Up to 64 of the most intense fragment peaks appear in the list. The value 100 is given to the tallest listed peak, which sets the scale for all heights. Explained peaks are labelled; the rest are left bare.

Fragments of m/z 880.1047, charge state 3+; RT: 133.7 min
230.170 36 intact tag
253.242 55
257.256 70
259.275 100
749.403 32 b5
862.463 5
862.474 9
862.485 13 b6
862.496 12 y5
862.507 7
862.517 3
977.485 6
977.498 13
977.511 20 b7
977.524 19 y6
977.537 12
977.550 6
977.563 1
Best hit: (tmt)-DLSGFIDGTENPADDDSRQK(tmt)
Confidence in the match: fairly confident
Competing matches: none found
Chemical formula: C105[13C]8H178N28[15N]2O42; Precursor mass error: -0.0 ppm; Matched intensity: 32%; Cleavages seen: 5 of 19; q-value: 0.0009; Taxon: Mytilus galloprovincialis; Residues the ladder does not order: D1-F5, G8-D14, D16-K20

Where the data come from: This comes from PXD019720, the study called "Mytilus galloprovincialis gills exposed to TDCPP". The sample is from Mytilus galloprovincialis. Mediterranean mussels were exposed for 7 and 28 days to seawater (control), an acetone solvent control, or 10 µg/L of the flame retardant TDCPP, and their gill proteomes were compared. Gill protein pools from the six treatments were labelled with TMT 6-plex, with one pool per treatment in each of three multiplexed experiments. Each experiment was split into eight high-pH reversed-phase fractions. Sample conditions: run type: fraction series; material: gills; mixed conditions: control, solvent control (acetone) and TDCPP 10 µg/L at 7 and 28 days; extract: high pH reversed-phase peptide fraction; fraction: fraction 3. Peptides were produced with trypsin as the protease. Tandem mass spectra were obtained on LTQ Orbitrap Elite.